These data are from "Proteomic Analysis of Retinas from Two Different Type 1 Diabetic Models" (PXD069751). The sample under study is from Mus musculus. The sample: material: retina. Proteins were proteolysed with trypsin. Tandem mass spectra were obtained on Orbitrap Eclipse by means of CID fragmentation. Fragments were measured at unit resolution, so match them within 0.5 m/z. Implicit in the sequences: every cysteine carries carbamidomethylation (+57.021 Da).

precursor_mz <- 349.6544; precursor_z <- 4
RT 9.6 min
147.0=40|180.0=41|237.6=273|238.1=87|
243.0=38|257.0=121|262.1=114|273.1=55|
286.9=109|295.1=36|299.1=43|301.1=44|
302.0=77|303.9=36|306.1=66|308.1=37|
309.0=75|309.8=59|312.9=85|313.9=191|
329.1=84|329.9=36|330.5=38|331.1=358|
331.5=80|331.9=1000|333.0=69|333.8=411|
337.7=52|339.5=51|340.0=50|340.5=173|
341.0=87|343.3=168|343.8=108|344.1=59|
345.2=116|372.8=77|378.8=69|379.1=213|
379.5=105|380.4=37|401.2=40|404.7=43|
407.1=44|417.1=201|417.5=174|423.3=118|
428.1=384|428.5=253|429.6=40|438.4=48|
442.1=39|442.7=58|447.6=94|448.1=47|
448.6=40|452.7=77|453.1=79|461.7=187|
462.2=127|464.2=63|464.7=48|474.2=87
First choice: LM[Oxidation]DHGQSHPDDK, almost certain, 98%
Modified residues: oxidation on M2
Elemental formula: C56H86N18O22S
Mass error: +0.0 ppm
Share of listed intensity explained: 11%
Source protein: MICOS complex subunit Mic27 (Apool, Q78IK4)
Residues: 247-258
Protein's organism: Mus musculus
Measured neutral mass: 1394.588 Da
Stretches of unproven order: M2-H8, P9-D10
Annotation:
y1+: 147.0
y2+: 262.1
y4+: 474.2
y11+++: 428.1
b8++: 461.7